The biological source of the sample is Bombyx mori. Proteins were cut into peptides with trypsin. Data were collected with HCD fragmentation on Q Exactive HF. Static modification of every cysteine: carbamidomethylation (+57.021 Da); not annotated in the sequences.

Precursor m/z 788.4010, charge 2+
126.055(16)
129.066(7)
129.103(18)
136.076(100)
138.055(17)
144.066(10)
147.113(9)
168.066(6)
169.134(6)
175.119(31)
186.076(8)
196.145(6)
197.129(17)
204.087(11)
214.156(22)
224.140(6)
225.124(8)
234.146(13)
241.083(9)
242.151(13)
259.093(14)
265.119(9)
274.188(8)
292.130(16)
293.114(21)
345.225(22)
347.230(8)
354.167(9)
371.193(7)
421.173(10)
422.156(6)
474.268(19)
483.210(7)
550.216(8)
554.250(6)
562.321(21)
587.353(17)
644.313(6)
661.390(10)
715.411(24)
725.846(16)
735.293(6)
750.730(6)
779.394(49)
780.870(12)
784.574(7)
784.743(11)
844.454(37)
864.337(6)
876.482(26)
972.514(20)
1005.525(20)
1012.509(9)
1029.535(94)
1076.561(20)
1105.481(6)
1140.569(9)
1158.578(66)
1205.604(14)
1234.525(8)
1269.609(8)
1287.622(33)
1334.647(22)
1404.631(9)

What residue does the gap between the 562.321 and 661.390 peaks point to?
The observed gap, 99.069, agrees with the residue mass of valine (V), 99.068.

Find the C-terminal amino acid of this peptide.
Lysine [K].

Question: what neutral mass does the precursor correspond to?
Result 1574.787 Da; calc: (m/z − 1.00728) × 2.

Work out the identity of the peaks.
147.11,y1 +K
234.15,y2 +S
347.23,y3 +L
562.32,y5 +SQ
661.39,y6 +V
876.48,y8 +SQ
1005.53,y9 +E
1076.56,y10 +A
1205.60,y11 +E
1334.65,y12 +E
242.15,b2 +QL
371.19,b3 +E
129.10,y1-H2O
224.14,b2-H2O
225.12,b2-NH3
354.17,b3-NH3
483.21,b4-NH3
554.25,b5-NH3
214.16,a2
779.39,prec-H2O++

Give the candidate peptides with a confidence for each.
QLEEAESQVSQLSK, probability 99%

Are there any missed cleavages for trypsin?
The peptide contains none.